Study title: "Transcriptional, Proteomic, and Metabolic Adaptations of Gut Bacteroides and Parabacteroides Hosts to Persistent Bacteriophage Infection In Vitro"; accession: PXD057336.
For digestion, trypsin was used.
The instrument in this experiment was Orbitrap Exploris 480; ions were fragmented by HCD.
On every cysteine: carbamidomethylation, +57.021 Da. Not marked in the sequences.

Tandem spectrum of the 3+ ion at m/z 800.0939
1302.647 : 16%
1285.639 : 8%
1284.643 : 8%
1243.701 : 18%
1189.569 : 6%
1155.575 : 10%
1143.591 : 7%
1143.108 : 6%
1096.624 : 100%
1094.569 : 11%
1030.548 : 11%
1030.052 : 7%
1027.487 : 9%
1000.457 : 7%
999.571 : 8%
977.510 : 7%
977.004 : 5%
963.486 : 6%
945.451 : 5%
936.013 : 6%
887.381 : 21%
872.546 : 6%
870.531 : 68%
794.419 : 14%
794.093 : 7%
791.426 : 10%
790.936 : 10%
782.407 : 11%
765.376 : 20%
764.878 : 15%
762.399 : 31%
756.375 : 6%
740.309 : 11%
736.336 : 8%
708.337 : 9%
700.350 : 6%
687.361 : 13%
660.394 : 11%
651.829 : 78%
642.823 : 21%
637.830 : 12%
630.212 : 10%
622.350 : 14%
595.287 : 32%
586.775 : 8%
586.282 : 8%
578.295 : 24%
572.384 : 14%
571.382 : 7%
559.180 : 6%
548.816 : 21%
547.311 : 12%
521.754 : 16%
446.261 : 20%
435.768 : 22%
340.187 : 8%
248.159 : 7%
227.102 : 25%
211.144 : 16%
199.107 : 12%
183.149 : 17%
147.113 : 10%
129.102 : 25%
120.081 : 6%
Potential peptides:
#1 LPEGMKENQKFPEPIITPTTK: near certain
Calculated mass: 2397.2614 Da
Precursor error: -0.6 ppm
Share of listed intensity explained: 75%
Cleavages seen: 14 of 20
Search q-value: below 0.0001
Source protein: Phosphoribosylaminoimidazole-succinocarboxamide synthase (purC, A0A139LFQ4)
Residues: 140-160
Observed mass: 2397.260 Da
Annotation:
ion	m/z
immonium F	120.08
y1-H2O	129.10
y1	147.11
a2	183.15
int. TP	199.11
b2	211.14
int. PE	227.10
y2	248.16
b3	340.19
y8++	435.77
y4	446.26
y5	547.31
y10++	548.82
b10++	578.30
y11++	622.35
b11-H2O++	642.82
b11++	651.83
y6	660.39
b12++	700.35
y20+++	762.40
b13++	764.88
b13++ 13C	765.38
parent-H2O+++	794.09
parent-NH3+++	794.42
y8	870.53
y16++	936.01
b17++	977.00
b17++ 13C	977.51
y9	999.57
b9	1027.49
y18++	1030.05
y18++ 13C	1030.55
y19++	1094.57
y10	1096.62
y20++	1143.11
b10	1155.58
y11	1243.70
b11-H2O	1284.64
b11-NH3	1285.64
b11	1302.65